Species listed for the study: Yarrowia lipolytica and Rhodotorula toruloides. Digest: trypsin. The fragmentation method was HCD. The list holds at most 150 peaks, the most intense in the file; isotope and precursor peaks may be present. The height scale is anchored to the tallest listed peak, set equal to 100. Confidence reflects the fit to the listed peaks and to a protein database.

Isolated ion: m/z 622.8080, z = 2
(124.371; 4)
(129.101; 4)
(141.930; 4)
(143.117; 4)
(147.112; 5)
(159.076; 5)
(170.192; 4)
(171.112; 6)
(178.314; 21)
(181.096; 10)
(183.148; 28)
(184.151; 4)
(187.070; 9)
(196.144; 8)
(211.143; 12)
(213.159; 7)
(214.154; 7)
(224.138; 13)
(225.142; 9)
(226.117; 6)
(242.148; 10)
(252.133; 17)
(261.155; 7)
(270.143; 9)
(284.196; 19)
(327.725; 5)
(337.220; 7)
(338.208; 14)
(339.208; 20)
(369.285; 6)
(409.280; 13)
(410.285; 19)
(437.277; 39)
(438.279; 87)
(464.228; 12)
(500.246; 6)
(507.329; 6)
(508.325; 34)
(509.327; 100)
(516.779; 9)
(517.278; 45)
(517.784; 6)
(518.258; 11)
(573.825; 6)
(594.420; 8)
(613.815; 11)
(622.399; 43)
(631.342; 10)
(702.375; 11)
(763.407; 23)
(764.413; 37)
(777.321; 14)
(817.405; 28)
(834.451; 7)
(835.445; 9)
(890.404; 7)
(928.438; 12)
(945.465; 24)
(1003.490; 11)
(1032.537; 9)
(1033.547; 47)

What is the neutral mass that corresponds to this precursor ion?
1243.601 Da, which is the difference m/z − 1.00728 multiplied by 2.

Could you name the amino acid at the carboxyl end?
K (lysine).

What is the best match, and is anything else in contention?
{"DAIQDALEQNK": "confident"}

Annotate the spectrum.
817.41 y7, 945.47 y8, 464.23 y8-H2O 2+, 928.44 y8-NH3, 613.82 p-H2O 2+, 518.26 y4, 702.38 y6, 631.34 y5, 187.07 b2, 261.16 y2, 500.25 y4-H2O, 147.11 y1, 159.08 a2, 129.10 y1-H2O

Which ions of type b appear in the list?
b2.

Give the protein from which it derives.
BY PROTMAP: gi|472587554|gb|EMS25050.1| optic atrophy 3-like family protein [Rhodosporidium toruloides NP11] gi|647398602|emb|CDR42649.1| RHTO0S07e02564g1_1 [Rhodosporidium toruloides] (FGENESH: predicted gene_7.52, A0A0K3CKT2, Rhodotorula toruloides), residues 113 to 123; the same sequence is also encoded elsewhere (other genes: 1).